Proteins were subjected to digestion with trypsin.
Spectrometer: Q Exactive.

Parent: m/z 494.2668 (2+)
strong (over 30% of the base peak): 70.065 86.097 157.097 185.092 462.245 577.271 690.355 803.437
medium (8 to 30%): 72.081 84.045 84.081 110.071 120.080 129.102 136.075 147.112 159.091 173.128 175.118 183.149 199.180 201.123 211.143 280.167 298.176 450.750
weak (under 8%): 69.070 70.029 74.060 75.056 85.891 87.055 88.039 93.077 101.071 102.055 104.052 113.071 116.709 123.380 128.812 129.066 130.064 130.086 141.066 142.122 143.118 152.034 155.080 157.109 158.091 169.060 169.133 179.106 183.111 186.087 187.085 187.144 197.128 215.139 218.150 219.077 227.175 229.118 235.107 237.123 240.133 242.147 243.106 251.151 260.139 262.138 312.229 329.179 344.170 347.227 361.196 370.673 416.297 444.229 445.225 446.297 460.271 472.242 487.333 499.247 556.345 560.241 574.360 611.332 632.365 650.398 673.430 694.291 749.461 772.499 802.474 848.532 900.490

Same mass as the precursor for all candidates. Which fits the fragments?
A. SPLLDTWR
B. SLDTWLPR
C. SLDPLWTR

SPLLDTWR, listed as A. Matched b and y ions: 10 for A, 4 for B and 5 for C.

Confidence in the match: 99%
Peak annotations: 70.065 (immonium P) | 74.060 (immonium T) | 86.097 (immonium L/I) | 88.039 (immonium D) | 157.097 (a2+) | 157.109 (y1-H2O+) | 158.091 (y1-NH3+) | 159.091 (immonium W) | 175.118 (y1+) | 183.149 (int PL-CO) | 185.092 (b2+) | 199.180 (int LL-CO) | 211.143 (int PL) | 227.175 (int LL) | 229.118 (int LD) | 280.167 (b3-H2O+) | 298.176 (b3+) | 344.170 (y2-NH3+) | 361.196 (y2+) | 444.229 (y3-H2O+) | 450.750 (y7++) | 462.245 (y3+) | 560.241 (y4-NH3+) | 577.271 (y4+) | 690.355 (y5+) | 803.437 (y6+) | 900.490 (y7+)
Likely also present: TVTAM(ox)DVVYALKR [z=3] - 201.123 (b2+) | 416.297 (y3+) | 487.333 (y4+) | 650.398 (y5+) | 749.461 (y6+) | 848.532 (y7+)